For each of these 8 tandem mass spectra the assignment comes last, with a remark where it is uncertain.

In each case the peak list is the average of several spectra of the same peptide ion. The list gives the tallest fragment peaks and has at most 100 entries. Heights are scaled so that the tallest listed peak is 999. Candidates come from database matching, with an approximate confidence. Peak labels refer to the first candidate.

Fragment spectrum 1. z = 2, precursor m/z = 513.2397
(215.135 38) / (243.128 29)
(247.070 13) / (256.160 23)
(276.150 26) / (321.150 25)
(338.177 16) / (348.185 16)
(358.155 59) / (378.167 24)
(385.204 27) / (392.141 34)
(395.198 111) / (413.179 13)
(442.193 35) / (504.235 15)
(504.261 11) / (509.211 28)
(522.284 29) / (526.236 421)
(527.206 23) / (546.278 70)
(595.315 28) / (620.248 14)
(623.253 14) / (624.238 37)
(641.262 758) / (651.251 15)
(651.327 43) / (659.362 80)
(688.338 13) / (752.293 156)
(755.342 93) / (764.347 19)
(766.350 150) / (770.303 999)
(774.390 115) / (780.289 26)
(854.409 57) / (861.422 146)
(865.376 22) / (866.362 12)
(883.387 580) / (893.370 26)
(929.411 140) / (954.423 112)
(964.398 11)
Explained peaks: 215.135 internal LE-CO | 243.128 internal LE | 247.070 internal DM | 256.160 b3 | 321.150 y2-NH3 | 338.177 y2 | 358.155 internal LED | 378.167 y3-NH3 | 385.204 b4 | 395.198 y3 | 442.193 y7^2 | 509.211 y4-NH3 | 526.236 y4 | 623.253 y5-H2O | 624.238 y5-NH3 | 641.262 y5 | 752.293 y6-H2O | 770.303 y6 | 865.376 y7-H2O | 866.362 y7-NH3 | 883.387 y7 | 954.423 y8
Possible sequences:
* AALEDMGYR: very strong
Chemical formula: C43H68N12O15S; Intensity explained: 74%; Bonds covered: 7 of 8

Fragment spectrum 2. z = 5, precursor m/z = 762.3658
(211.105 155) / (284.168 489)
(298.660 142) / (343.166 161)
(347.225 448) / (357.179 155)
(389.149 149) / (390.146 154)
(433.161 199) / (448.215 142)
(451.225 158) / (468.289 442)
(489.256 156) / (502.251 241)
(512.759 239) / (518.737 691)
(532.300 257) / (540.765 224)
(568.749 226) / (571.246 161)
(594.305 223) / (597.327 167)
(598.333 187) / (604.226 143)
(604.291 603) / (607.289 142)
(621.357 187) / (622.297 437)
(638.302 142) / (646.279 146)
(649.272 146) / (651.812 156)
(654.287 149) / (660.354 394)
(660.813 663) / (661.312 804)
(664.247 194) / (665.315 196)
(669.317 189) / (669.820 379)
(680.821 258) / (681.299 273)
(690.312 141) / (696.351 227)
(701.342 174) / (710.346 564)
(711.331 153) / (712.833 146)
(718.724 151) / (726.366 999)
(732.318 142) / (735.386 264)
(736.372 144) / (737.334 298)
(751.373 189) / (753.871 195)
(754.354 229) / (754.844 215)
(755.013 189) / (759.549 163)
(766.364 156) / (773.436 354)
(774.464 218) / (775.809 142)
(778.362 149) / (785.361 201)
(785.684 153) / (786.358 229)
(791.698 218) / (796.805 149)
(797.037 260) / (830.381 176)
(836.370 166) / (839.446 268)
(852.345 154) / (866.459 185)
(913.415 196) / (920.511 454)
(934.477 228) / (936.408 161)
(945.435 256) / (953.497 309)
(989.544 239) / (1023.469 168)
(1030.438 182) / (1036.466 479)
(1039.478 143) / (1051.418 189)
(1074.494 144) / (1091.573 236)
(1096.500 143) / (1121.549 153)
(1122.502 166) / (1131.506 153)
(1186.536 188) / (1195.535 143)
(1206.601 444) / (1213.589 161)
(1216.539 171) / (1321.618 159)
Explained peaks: 284.168 y2 | 451.225 internal ELAH | 468.289 y4 | 518.737 b9^2 | 540.765 y10-NH3^2 | 594.305 a5 | 597.327 y5 | 604.291 b5-H2O | 622.297 b5 | 651.812 b12-H2O^2 | 660.813 b12^2 | 661.312 b12^2+i | 701.342 b13-H2O^2 | 710.346 b13^2 | 726.366 y6 | 735.386 b6 | 754.354 y21^3 | 797.037 y22^3 | 839.446 y7 | 936.408 y17-NH3^2 | 953.497 y8 | 1023.469 y9-NH3 | 1036.466 b9 | 1122.502 y21-NH3^2 | 1186.536 y22-NH3^2 | 1195.535 y11-NH3 | 1206.601 b11 | 1216.539 b23-NH3^2 | 1321.618 y25-NH3^2
Possible sequences:
* AIHYHIADDLGNVQDGTVGHSFTFN[+0.9840]GSNLEELAHK: moderate
* AIHYHIADDLGNVQDGTVGHSFTFNGSN[+0.9840]LEELAHK: very weak
* AIHYHIADDLGNVQ[+0.9840]DGTVGHSFTFNGSNLEELAHK: very weak
The doubt is over which residue is modified.

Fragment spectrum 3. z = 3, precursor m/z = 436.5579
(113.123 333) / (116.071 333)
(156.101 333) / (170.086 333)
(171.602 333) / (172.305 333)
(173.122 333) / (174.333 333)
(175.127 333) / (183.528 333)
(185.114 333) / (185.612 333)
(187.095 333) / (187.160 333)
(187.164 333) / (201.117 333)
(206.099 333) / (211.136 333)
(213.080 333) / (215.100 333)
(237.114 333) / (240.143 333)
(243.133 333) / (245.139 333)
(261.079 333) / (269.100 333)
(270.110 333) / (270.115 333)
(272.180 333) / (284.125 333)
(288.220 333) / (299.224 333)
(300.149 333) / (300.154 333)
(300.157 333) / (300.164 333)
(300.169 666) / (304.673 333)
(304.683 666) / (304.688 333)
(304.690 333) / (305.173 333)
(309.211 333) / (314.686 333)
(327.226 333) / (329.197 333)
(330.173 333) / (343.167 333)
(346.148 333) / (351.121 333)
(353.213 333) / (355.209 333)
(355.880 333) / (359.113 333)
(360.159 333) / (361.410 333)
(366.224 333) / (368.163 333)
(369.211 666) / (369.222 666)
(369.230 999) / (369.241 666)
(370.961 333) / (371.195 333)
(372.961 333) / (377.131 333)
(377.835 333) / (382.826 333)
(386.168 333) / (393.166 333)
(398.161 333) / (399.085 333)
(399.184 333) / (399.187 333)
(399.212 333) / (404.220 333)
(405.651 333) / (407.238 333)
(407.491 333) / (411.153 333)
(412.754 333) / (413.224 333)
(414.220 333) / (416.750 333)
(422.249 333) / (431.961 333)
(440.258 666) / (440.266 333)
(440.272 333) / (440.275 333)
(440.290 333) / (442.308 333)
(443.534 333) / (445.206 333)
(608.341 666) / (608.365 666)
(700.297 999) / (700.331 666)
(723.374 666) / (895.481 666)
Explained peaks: 185.114 y3^2 | 272.180 y2 | 300.157 b3 | 304.683 y6^2 | 369.222 y3 | 413.224 b4 | 422.249 y4-H2O | 440.258 y4 | 608.341 y6 | 700.331 b7 | 723.374 y7
Possible sequences:
* ALDIGDDPAAPPR: strong
Chemical formula: C56H90N16O20; Intensity explained: 15%; Bonds covered: 7 of 12

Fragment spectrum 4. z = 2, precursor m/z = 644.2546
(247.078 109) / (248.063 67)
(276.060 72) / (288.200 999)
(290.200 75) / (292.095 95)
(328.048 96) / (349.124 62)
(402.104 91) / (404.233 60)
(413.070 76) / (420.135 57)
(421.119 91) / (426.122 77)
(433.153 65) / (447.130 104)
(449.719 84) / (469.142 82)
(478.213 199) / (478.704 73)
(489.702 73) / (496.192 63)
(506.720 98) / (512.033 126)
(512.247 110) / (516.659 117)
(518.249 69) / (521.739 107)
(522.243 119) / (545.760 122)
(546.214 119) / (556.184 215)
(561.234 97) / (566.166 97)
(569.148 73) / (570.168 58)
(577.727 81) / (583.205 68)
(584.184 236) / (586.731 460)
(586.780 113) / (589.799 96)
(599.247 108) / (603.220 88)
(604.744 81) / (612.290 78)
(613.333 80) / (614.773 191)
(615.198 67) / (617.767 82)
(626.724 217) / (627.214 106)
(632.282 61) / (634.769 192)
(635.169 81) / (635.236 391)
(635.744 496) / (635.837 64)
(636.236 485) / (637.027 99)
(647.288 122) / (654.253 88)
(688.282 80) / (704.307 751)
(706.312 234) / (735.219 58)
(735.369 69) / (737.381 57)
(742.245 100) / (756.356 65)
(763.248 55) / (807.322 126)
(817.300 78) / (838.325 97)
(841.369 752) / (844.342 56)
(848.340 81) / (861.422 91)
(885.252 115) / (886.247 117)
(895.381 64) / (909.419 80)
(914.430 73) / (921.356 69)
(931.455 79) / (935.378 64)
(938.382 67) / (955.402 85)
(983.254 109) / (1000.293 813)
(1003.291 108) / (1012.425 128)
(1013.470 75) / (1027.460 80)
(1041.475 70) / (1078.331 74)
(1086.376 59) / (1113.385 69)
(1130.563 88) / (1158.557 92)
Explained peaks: 248.063 a2 | 276.060 b2 | 288.200 y2 | 447.130 b4 | 478.213 y8^2 | 506.720 y9^2 | 518.249 y4 | 556.184 a5 | 566.166 b5-H2O | 577.727 y10-H2O^2 | 584.184 b5 | 586.731 y10^2 | 635.236 precursor-H2O^2 | 635.744 precursor-NH3^2 | 636.236 precursor-NH3^2+i | 647.288 y5 | 704.307 y6 | 841.369 y7 | 885.252 b8 | 886.247 b8+i | 938.382 y8-NH3 | 955.402 y8 | 983.254 b9-NH3 | 1000.293 b9 | 1012.425 y9 | 1113.385 b10
Possible sequences:
* DC[+57.0215]GNHGEDDLR: very strong
Chemical formula: C48H74N18O22S; Intensity explained: 52%; Bonds covered: 10 of 10

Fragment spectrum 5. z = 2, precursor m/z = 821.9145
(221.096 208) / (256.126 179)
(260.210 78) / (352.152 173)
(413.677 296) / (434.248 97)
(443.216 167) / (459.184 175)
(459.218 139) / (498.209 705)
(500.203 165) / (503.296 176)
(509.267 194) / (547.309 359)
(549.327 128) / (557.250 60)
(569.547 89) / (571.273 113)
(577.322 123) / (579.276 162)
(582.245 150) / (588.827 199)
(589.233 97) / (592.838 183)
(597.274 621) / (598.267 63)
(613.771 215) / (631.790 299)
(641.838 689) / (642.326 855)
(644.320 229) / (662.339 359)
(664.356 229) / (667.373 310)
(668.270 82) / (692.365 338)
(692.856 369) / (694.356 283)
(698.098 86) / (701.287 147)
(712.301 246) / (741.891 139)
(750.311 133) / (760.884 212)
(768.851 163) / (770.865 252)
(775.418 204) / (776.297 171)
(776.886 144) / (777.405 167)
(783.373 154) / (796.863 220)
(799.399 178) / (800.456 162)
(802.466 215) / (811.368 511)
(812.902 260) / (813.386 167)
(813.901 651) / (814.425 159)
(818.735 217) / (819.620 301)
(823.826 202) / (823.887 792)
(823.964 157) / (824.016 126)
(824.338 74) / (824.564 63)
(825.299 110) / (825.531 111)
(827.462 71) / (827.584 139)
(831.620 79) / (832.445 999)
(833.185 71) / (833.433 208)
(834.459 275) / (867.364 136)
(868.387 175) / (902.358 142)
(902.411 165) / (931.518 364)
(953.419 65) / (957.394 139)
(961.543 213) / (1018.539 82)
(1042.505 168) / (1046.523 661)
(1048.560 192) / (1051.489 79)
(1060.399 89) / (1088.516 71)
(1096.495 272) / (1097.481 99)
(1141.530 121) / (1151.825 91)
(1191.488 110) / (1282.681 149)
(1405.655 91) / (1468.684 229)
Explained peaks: 352.152 internal HVD | 498.209 b4 | 547.309 y5 | 579.276 b5-H2O | 597.274 b5 | 641.838 y12^2 | 644.320 y6-H2O | 662.339 y6 | 692.365 y13^2 | 692.856 y13^2+i | 712.301 b6 | 741.891 y14^2 | 775.418 y7 | 783.373 a7 | 811.368 b7 | 812.902 precursor-H2O^2 | 813.386 precursor-NH3^2 | 814.425 y8-H2O | 832.445 y8 | 868.387 b8 | 931.518 y9 | 1046.523 y10 | 1096.495 b10 | 1097.481 b10+i | 1282.681 y12 | 1468.684 b14
Possible sequences:
* C[+57.0215]VTHVDVGLDTTAVR: very strong
Chemical formula: C68H115N21O24S; Intensity explained: 40%; Bonds covered: 11 of 14

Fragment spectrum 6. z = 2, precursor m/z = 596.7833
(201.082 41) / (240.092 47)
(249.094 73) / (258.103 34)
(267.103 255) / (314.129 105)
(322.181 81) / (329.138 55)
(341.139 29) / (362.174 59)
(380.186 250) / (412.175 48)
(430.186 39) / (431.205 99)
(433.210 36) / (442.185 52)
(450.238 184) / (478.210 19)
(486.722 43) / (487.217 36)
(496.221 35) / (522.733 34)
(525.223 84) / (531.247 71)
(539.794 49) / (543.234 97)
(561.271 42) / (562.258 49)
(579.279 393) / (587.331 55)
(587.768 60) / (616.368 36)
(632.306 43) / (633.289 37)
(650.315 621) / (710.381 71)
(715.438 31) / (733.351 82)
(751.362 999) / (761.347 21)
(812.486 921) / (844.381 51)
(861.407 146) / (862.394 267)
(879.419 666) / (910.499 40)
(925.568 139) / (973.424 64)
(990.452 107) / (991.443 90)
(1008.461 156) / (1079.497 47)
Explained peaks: 201.082 internal AE | 240.092 internal EQ-H2O | 258.103 internal EQ | 314.129 b3 | 322.181 y2 | 329.138 internal AEQ | 430.186 internal AEQT | 431.205 y7-H2O^2 | 433.210 y3-NH3 | 442.185 b4 | 450.238 y3 | 496.221 y8-NH3^2 | 525.223 b5-H2O | 531.247 y9-H2O^2 | 543.234 b5 | 561.271 y4-H2O | 562.258 y4-NH3 | 579.279 y4 | 587.768 precursor-H2O^2 | 632.306 y5-H2O | 633.289 y5-NH3 | 650.315 y5 | 733.351 y6-H2O | 751.362 y6 | 861.407 y7-H2O | 862.394 y7-NH3 | 879.419 y7 | 990.452 y8-H2O | 991.443 y8-NH3 | 1008.461 y8 | 1079.497 y9
Possible sequences:
* [+42.0106]-AAEQTAEQFR: very strong
Chemical formula: C50H77N15O19; Intensity explained: 68%; Bonds covered: 8 of 9

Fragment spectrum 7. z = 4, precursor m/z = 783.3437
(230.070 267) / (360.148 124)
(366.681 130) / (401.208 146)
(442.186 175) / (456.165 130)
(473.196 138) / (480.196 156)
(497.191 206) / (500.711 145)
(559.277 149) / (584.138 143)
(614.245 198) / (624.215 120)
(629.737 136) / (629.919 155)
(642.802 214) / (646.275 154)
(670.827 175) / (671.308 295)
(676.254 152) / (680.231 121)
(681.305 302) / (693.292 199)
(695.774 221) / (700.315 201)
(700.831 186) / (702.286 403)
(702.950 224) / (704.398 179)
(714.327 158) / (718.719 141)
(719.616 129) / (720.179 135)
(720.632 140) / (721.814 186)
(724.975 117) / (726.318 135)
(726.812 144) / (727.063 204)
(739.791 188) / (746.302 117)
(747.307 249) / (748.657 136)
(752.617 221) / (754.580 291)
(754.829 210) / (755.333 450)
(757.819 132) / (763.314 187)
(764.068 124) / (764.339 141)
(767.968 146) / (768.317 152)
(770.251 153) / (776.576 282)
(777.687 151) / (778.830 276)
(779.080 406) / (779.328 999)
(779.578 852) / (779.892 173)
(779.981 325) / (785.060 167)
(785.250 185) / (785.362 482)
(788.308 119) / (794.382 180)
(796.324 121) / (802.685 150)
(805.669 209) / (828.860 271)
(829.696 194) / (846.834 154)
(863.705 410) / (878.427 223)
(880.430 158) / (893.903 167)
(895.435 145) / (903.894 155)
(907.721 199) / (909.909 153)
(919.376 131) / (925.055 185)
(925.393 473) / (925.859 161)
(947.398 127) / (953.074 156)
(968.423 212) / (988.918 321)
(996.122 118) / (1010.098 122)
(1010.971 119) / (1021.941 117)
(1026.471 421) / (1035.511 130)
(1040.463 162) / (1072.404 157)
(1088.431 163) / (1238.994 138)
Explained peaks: 230.070 b2 | 456.165 b4-NH3 | 473.196 b4 | 480.196 b9^2 | 681.305 y5 | 702.286 b18^3 | 754.580 y25^4 | 754.829 y25^4+i | 755.333 y12-H2O^2 | 764.339 y12^2 | 778.830 precursor-H2O^4 | 779.080 precursor-NH3^4 | 779.328 precursor-NH3^4+i | 779.578 precursor-NH3^4+2i | 794.382 y6 | 805.669 y19^3 | 828.860 y13^2 | 895.435 y7 | 925.055 y23^3 | 925.393 y23^3+i | 1021.941 y16^2 | 1026.471 y8 | 1088.431 b10
Possible sequences:
* DNKDATANEEEEKEEDKEMTLEEFEK: strong
Chemical formula: C128H200N32O57S; Intensity explained: 35%; Bonds covered: 13 of 25

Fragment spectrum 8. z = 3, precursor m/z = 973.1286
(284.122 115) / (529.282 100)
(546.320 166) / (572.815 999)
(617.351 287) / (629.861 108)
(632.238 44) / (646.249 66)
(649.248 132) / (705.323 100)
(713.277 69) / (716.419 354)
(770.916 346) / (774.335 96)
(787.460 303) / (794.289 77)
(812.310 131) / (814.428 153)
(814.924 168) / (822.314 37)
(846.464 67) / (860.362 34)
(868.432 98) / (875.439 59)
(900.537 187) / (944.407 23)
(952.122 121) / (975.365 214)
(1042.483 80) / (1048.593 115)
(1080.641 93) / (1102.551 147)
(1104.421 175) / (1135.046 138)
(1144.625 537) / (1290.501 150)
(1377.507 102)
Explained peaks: 284.122 internal PAD | 529.282 y6-NH3 | 546.320 y6 | 572.815 y12^2 | 617.351 y7 | 649.248 b8 | 716.419 y8 | 770.916 y16^2 | 787.460 y9 | 794.289 b9-H2O | 812.310 b9 | 814.428 y17^2 | 814.924 y17^2+i | 900.537 y10 | 975.365 b10 | 1104.421 b11 | 1135.046 y21^2 | 1144.625 y12 | 1290.501 b12 | 1377.507 b13
Possible sequences:
* AYGGDGGAYYEWSPADLPM[+15.9949]LAVASIGAAK: strong
Chemical formula: C132H193N31O42S; Intensity explained: 78%; Bonds covered: 12 of 28

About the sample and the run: Source species: Zea mays. The data were collected using CID fragmentation.